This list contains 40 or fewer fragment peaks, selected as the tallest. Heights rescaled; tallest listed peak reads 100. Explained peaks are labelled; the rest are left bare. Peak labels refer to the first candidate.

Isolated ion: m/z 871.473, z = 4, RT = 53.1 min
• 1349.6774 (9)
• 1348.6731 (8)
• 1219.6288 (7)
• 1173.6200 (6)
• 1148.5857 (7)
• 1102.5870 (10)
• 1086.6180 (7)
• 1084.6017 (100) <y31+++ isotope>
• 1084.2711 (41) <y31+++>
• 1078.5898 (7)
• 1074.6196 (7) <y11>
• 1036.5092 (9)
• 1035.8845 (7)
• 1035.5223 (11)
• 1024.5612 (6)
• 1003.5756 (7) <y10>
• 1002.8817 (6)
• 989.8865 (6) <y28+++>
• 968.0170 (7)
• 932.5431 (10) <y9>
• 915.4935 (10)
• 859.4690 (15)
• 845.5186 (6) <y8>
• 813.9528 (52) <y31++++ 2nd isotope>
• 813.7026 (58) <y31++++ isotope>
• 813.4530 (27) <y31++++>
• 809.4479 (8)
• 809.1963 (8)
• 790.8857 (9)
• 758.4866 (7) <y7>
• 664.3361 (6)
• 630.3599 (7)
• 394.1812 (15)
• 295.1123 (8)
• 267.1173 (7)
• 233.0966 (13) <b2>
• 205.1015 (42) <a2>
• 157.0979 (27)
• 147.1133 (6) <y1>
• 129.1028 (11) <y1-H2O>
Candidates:
1) TMPADIREQAAQSLENLKAVLEAASSGLDKVVK: 90%
Molecular formula: C149H256N42O51S; Intensity explained: 63%; Backbone bonds with an ion: 8 of 32; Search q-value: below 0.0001; Protein match: Endoribonuclease, L-PSP family (DVU_2203, Q729Z4); Species: Nitratidesulfovibrio vulgaris; Observed mass: 3481.863 Da; Order not fixed by the main ion series: T1-M2, P3-D5, I6-E22, G27-V32
Probably co-isolated: M[Oxidation]FVEALEEIAM[Oxidation]DIAK (2+, m/z 871.43): b2 at 295.1123 | b3 at 394.1812 | y6 at 664.3361 | y10 at 1148.5857 | y11 at 1219.6288 | y12 at 1348.6731

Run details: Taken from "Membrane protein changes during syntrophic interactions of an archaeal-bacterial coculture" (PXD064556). Species in the dataset: Nitratidesulfovibrio vulgaris str. Hildenborough and Methanococcus maripaludis S2. The sample: material: whole cells; medium: CCMA medium, anaerobic, 37 °C; time: stationary phase. Protein digestion was performed with trypsin. Measured on Orbitrap Exploris 480 (HCD).